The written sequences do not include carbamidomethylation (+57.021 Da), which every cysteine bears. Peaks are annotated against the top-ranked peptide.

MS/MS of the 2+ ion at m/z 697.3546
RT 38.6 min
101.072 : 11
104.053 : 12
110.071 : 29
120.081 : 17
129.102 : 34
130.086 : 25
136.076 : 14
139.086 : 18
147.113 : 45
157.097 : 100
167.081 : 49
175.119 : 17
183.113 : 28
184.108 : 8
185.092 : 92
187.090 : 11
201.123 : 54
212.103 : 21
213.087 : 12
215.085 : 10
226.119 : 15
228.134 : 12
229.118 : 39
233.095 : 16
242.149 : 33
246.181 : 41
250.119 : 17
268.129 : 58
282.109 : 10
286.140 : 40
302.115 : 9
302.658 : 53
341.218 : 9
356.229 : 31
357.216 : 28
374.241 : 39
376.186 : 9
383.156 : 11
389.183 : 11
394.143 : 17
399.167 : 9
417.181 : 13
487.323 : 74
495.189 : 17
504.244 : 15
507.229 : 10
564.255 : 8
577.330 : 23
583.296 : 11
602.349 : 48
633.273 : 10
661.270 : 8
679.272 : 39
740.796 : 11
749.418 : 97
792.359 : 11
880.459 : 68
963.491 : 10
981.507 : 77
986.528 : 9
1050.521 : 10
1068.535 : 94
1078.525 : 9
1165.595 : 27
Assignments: {"imm Q": 101.072, "imm M": 104.053, "imm F": 120.081, "y1-H2O": 129.102, "y1-NH3": 130.086, "y1": 147.113, "internal-PS-CO": 157.097, "internal-PS-H2O": 167.081, "internal-PS": 185.092, "a2": 201.123, "internal-DP": 213.087, "internal-TM-H2O": 215.085, "internal-QV": 228.134, "b2": 229.118, "internal-TM": 233.095, "internal-IQ": 242.149, "y2": 246.181, "internal-PST-H2O": 268.129, "internal-PST": 286.140, "internal-IQV": 341.218, "y3-H2O": 356.229, "y3-NH3": 357.216, "y3": 374.241, "internal-FDI": 376.186, "internal-MFD": 394.143, "internal-PSTM": 417.181, "y4": 487.323, "internal-TMFD": 495.189, "internal-FDIQ": 504.244, "internal-MFDI": 507.229, "y10++": 583.296, "y5": 602.349, "internal-PSTMFD": 679.272, "y6": 749.418, "b7": 792.359, "y7": 880.459, "y8-H2O": 963.491, "y8": 981.507, "y9-H2O": 1050.521, "y9": 1068.535, "y10": 1165.595}
Putative peptide: IDPSTMFDIQVK (prob. 99%)
Mods: none
Precursor error: -0.9 ppm
Protein match: Alpha-1,4 glucan phosphorylase (EmuJ_000501600, A0A068Y3L6)
Organism: Echinococcus multilocularis
Residues whose order the peaks leave open: I1-D2

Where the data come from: Sample species: Echinococcus multilocularis. The peptides come from proteins digested with trypsin. Frag. method: HCD.